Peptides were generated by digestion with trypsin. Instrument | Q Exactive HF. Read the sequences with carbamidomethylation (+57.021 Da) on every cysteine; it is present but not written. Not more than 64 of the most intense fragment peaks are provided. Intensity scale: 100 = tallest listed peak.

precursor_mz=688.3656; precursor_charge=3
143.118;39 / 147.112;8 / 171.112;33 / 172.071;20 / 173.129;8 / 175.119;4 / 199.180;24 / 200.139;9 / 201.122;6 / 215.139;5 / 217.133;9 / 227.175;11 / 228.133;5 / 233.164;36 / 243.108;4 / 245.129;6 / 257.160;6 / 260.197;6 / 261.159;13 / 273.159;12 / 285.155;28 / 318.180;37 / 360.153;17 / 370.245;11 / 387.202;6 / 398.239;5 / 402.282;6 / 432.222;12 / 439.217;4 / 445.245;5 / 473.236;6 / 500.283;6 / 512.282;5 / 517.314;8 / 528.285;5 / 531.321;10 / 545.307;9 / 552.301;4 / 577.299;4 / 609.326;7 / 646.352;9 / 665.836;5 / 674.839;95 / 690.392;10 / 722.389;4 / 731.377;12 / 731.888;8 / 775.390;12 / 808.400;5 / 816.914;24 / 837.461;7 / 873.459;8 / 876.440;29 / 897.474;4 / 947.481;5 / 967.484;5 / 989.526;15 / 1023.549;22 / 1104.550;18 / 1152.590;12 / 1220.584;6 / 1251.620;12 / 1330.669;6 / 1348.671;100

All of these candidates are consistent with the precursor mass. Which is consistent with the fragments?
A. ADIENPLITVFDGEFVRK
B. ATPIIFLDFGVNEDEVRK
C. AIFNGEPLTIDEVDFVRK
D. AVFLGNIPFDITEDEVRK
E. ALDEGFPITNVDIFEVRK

D, which is AVFLGNIPFDITEDEVRK.

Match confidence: confident, 99%
Labelled peaks: a2+ = 143.118 | y1+ = 147.112 | b2+ = 171.112 | int GN = 172.071 | int NI-CO = 200.139 | int IT = 215.139 | int PF-CO = 217.133 | int NI = 228.133 | int FL-CO = 233.164 | int PF = 245.129 | y4-H2O++ = 257.160 | int FL = 261.159 | int LGN = 285.155 | b3+ = 318.180 | int PFD = 360.153 | int LGNI = 398.239 | y3+ = 402.282 | int FLGN = 432.222 | int IPFD = 473.236 | y4+ = 531.321 | y5+ = 646.352 | y11-H2O++ = 665.836 | y11++ = 674.839 | y12++ = 731.377 | y6+ = 775.390 | y14-NH3++ = 808.400 | y14++ = 816.914 | y15++ = 873.459 | y7+ = 876.440 | y8+ = 989.526 | y9+ = 1104.550 | y10+ = 1251.620 | y11-H2O+ = 1330.669 | y11+ = 1348.671